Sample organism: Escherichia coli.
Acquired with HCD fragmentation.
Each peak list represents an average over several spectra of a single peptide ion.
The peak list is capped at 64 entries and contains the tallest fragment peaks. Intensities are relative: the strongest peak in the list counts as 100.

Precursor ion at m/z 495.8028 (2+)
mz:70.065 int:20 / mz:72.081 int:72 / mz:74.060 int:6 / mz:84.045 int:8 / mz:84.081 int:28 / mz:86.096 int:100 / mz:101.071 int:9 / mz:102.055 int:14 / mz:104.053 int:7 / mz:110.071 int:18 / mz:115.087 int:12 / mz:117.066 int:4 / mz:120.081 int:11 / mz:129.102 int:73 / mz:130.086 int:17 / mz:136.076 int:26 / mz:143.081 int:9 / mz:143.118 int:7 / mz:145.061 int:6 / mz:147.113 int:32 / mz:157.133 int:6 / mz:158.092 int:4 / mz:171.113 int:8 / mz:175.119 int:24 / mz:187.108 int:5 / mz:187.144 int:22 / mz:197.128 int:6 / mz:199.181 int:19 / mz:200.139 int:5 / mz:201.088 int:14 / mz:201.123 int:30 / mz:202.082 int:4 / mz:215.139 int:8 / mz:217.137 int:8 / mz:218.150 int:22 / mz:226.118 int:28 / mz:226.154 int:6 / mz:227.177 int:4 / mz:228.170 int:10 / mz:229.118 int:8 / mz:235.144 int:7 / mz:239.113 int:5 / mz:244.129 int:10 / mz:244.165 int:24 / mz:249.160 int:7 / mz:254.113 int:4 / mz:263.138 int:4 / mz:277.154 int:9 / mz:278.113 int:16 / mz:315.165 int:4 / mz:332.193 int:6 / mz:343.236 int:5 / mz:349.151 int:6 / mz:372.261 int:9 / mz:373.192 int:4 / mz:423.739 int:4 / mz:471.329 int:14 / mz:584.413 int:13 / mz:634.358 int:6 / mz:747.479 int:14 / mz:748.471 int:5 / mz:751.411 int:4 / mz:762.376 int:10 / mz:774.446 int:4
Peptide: GSVYIVKPK
Estimated confidence: confident
Calculated monoisotopic mass: 989.5910 Da; Protein: Malate synthase G (glcB, P37330); Species: Escherichia coli
Labelled peaks:
86.096 → imm(L/I)
129.102 → y1-H2O
72.081 → imm(V)
147.113 → y1
226.118 → b3-H2O
84.081 → imm(K-NH3)
136.076 → imm(Y)
244.165 → y2
70.065 → imm(P)
130.086 → y1-NH3
747.479 → y6
471.329 → y4
584.413 → y5
228.170 → int. VK
244.129 → b3
277.154 → int. YI
372.261 → y3
235.144 → int. VY-CO
249.160 → int. YI-CO
145.061 → b2
226.154 → y2-H2O
748.471 → y6 isotope
187.108 → int. SV
263.138 → int. VY
117.066 → a2